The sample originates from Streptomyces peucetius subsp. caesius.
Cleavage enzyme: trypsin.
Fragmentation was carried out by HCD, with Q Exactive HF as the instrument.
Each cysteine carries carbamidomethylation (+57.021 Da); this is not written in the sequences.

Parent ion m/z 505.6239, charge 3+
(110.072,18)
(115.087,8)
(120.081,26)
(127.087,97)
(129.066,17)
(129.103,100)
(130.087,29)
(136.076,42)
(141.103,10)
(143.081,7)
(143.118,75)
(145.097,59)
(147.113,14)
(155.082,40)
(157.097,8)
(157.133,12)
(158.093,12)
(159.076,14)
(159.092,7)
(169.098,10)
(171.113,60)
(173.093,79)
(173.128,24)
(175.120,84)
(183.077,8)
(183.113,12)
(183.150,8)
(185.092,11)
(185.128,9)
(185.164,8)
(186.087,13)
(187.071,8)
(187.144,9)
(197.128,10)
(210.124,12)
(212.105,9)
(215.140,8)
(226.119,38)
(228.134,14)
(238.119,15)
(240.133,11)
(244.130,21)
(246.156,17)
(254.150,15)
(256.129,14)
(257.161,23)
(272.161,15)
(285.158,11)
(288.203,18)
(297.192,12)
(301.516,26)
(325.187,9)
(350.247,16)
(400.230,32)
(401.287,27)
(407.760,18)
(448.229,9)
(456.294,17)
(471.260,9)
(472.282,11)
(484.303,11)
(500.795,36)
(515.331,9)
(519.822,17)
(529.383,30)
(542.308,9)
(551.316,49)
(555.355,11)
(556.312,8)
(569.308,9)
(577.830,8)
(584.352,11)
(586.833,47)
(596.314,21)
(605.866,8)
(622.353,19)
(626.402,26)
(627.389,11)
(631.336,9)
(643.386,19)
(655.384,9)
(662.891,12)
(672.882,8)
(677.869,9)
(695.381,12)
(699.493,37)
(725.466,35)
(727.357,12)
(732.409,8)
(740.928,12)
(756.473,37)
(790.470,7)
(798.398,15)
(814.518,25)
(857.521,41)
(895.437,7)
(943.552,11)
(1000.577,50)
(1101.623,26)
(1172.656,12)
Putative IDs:
  VATAATGEDGLKLLR [99%]
Modified residues: none; Elemental formula: C65H115N19O22; Error: +2.3 ppm; Backbone bonds with an ion: 12 of 14; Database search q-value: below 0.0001; From protein: Two-component system response regulator AfsQ1 (afsQ1, A0ABY6IHY3); Residues: 28-42; Neutral mass: 1513.850 Da
Labelled peaks:
a2+: 143.118
y1-NH3+: 158.093
b2+: 171.113
y1+: 175.120
internal ATA-H2O: 226.119
internal ATA: 244.130
b3-H2O+: 254.150
b3+: 272.161
y2+: 288.203
b4-H2O+: 325.187
y6++: 350.247
y3+: 401.287
y7++: 407.760
y8++: 472.282
y9++: 500.795
y4+: 529.383
y10-H2O++: 542.308
y10++: 551.316
y11-H2O++: 577.830
y11++: 586.833
y12++: 622.353
y13++: 672.882
y6+: 699.493
y7+: 814.518
y8+: 943.552
y9+: 1000.577
y10+: 1101.623
y11+: 1172.656